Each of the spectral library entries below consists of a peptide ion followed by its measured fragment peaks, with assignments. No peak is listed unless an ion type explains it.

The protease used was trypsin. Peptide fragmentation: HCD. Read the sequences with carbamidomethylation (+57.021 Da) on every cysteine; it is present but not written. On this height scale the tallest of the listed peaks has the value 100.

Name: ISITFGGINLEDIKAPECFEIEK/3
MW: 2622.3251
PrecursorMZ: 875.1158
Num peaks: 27
173.1282 34 a2+
187.1439 10 int(IT-CO)
201.1230 44 b2+
215.1387 15 int(IT)
228.1340 11 int(IN)
276.1550 14 y2+
284.1602 16 int(SIT-H2O)
296.1966 29 b3-H2O+
302.1707 16 int(SIT)
389.2393 11 y3+
397.2442 19 b4-H2O+
415.2547 17 b4+
917.9463 21 y15++
1003.0002 20 y17++
1031.5101 100 y18++
1051.4746 82 y8+
1105.0436 89 y19++
1122.5109 71 y9+
1155.5677 69 y20++
1212.1075 16 y21++
1250.6052 46 y10+
1255.6255 25 y22++
1363.6890 32 y11+
1478.7156 17 y12+
1479.7169 18 y12+ M+1
1607.7578 23 y13+
1834.8800 11 y15+
P(correct): 99%

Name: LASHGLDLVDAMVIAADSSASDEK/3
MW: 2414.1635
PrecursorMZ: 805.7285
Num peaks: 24
276.1550 9 y2+
391.1821 8 y3+
478.2141 20 y4+
511.2692 35 b10++
546.7875 44 b11++
549.2510 13 y5+
612.3079 13 b12++
612.8091 14 b12++ M+1
636.2835 15 y6+
661.8419 10 b13++
694.3506 13 b7+
723.3149 31 y7+
807.4354 19 b8+
838.3420 52 y8+
906.5043 16 b9+
909.3795 97 y9+
962.4064 8 y10-H2O+
980.4157 100 y10+
1021.5300 24 b10+
1092.5675 92 b11+
1093.4984 65 y11+
1192.5688 20 y12+
1223.6072 74 b12+
1322.6759 41 b13+
P(correct): 99%

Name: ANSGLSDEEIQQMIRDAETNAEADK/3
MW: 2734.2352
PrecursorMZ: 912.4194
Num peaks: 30
169.0604 7 b2-NH3+
186.0870 18 b2+
258.1445 5 int(SGL)
262.1394 7 y2+
273.1190 6 b3+
312.1299 6 b4-H2O+
313.1139 11 b4-NH3+
330.1402 5 b4+
333.1763 9 y3+
426.1981 6 b5-NH3+
462.2191 5 y4+
610.2803 9 y11++
666.8223 4 y12++
732.3414 6 y13++
748.3463 8 y7+
796.3716 9 y14++
851.8896 6 y15-NH3++
860.4005 16 y15++
877.3885 5 y8+
916.9424 19 y16++
948.4261 5 y9+
981.4637 21 y17++
1036.9795 9 y18-H2O++
1045.9841 25 y18++
1103.4977 36 y19++
1138.0078 10 y20-H2O++
1147.0138 100 y20++
1203.5543 17 y21++
1232.0659 26 y22++
1275.5803 27 y23++
P(correct): 99%

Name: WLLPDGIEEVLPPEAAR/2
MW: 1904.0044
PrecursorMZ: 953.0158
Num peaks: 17
272.1757 35 a2+
300.1707 50 b2+
383.1926 10 int(LPDG)
413.2552 8 b3+
512.2354 8 int(PDGIE)
640.3416 100 y6+
641.2780 11 int(PDGIEE)
746.8860 19 y14++
753.4257 31 y7+
803.4281 13 y15++
852.4943 16 y8+
981.5363 18 y9+
1110.5790 38 y10+
1280.6837 18 y12+
1395.7092 9 y13+
1492.7631 85 y14+
1605.8468 9 y15+
P(correct): 90%

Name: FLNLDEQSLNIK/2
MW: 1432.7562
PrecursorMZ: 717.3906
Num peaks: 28
129.1022 5 y1-H2O+
130.0862 3 y1-NH3+
147.1127 10 y1+
173.1283 8 int(SL-CO)
200.1392 25 int(LN-CO)
201.1233 10 int(SL)
228.1341 25 int(LN)
233.1648 99 a2+
260.1967 8 y2+
261.1596 45 b2+
343.1612 6 int(NLD)
357.2132 5 y3-NH3+
374.2397 21 y3+
375.2027 51 b3+
460.2921 5 a4+
487.3240 12 y4+
488.2869 5 b4+
574.3558 25 y5+
685.3883 6 y6-NH3+
702.4144 20 y6+
813.4459 8 y7-H2O+
831.4569 37 y7+
928.4734 5 y8-H2O+
929.4597 6 y8-NH3+
946.4838 100 y8+
1059.5676 47 y9+
1173.6100 93 y10+
1286.6930 5 y11+
P(correct): 85%